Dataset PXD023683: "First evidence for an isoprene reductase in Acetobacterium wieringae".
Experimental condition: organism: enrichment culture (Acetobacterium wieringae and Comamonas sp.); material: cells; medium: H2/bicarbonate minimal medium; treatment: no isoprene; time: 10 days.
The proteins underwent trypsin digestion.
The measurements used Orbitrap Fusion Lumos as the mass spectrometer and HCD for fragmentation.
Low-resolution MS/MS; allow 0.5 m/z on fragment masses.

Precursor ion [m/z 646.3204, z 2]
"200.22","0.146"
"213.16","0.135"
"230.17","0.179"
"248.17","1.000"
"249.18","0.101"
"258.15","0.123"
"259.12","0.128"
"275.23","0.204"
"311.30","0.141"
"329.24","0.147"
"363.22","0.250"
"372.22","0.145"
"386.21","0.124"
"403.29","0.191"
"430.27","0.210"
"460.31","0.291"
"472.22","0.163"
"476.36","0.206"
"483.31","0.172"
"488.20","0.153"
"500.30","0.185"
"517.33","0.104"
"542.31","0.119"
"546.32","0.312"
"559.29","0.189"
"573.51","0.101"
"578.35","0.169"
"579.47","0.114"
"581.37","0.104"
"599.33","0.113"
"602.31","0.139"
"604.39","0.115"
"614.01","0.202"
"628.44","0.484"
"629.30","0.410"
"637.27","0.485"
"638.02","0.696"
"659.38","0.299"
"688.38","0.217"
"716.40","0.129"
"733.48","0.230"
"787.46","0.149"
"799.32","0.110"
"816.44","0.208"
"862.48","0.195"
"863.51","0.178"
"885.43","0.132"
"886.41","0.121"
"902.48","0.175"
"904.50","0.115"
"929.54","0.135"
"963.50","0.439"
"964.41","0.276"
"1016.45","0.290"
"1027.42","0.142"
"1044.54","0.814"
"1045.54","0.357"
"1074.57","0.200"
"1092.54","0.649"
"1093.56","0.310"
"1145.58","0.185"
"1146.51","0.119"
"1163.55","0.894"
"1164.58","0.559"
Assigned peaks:
y2: 248.17
y3: 363.22
y4: 476.36
y5: 604.39
y6: 733.48
y7: 862.48
y8: 963.50
y9: 1092.54
y10: 1163.55
b2: 200.22
b3: 329.24
b4: 430.27
b5: 559.29
b6: 688.38
b7: 816.44
b8: 929.54
b9: 1044.54
b10: 1145.58
y2-H2O: 230.17
y6-NH3: 716.40
y9-H2O: 1074.57
b3-H2O: 311.30
b5-NH3: 542.31
b7-NH3: 799.32
b9-NH3: 1027.42
b10++ or y10-H2O++: 573.51
precursor-H2O++: 637.27
y8 13C: 964.41
b9 13C: 1045.54
y9 13C: 1093.56
y10 13C: 1164.58
Match: KAETEEQLDTK
ID confidence: near certain
Runners-up: -
Modifications: none; Mass error: -3.2 ppm; Intensity explained: 59%; Bonds covered: 10 of 10; Neutral mass: 1290.626 Da; Residues whose order the peaks leave open: none